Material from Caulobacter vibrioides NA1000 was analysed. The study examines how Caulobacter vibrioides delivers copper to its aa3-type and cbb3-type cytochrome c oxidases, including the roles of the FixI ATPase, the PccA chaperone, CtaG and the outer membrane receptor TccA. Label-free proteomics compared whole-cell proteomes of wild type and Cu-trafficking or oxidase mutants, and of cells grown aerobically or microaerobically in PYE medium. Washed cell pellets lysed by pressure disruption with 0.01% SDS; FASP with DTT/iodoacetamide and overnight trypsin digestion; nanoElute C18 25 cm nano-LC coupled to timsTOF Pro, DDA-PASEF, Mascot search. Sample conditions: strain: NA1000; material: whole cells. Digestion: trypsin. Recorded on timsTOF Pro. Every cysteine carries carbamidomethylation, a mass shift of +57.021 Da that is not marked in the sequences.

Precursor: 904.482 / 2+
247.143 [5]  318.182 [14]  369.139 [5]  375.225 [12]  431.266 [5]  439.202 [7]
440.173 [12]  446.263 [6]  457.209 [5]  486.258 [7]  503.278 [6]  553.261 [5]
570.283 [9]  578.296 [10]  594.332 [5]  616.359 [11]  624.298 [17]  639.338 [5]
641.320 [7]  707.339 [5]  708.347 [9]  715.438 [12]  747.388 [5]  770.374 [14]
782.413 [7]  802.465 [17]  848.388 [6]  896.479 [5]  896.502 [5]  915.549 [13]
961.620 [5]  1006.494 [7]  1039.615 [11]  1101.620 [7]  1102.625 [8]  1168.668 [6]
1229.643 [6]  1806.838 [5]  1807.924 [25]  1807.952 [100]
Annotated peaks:
  375.23 y3
  503.28 y4
  616.36 y5
  715.44 y6
  802.47 y7
  915.55 y8
  1101.62 y10
  247.14 b2
  318.18 b3
  431.27 b4
  578.30 b5
  707.34 b6
  1006.49 b9
  486.26 y4-NH3
  1807.95 precursor
  1102.63 y10 isotope
Assignment: VFALM[Oxidation]EGEISVLQVEK
How sure: 99%
PTMs: oxidation on M5; Molecular formula: C81H134N18O26S; Bond coverage: 11 of 15; Protein: Lon protease (lon, B8GX12); Residues: 192-207; Taxon: Caulobacter vibrioides
Probable second peptide in the scan: QAADALAEPVGQIVEAVK, charge 2, m/z 904.99; its peaks: y4 446.26, b6 570.28, b7 641.32, y10 1039.62